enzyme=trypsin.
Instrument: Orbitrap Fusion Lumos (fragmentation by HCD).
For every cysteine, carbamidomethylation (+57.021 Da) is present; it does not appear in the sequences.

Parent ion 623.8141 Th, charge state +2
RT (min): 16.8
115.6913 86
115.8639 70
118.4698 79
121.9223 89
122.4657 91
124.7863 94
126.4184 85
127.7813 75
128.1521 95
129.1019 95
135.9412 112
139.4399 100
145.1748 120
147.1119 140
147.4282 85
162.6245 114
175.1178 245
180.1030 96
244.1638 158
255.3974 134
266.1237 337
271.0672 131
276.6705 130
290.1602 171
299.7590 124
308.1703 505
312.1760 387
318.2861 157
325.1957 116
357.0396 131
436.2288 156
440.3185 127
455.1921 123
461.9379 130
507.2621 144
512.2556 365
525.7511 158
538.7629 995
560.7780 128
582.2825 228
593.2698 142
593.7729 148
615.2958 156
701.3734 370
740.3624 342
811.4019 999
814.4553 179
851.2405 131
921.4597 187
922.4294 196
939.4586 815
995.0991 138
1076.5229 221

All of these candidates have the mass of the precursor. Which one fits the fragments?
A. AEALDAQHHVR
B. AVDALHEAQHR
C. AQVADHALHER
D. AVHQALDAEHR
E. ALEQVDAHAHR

Answer D: AVHQALDAEHR. A count of matched b and y ions gives 1 for A, 4 for B, 1 for C, 11 for D and 2 for E.

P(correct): 0.99
Fragment matches:
m/z 175.1178: y1+
m/z 312.1760: y2+
m/z 512.2556: y4+
m/z 740.3624: y6+
m/z 811.4019: y7+
m/z 939.4586: y8+
m/z 1076.5229: y9+
m/z 538.7629: y9++
m/z 308.1703: b3+
m/z 436.2288: b4+
m/z 507.2621: b5+
m/z 922.4294: y8-NH3+
m/z 290.1602: b3-H2O+
m/z 615.2958: precursor-NH3++
m/z 266.1237: HQ internal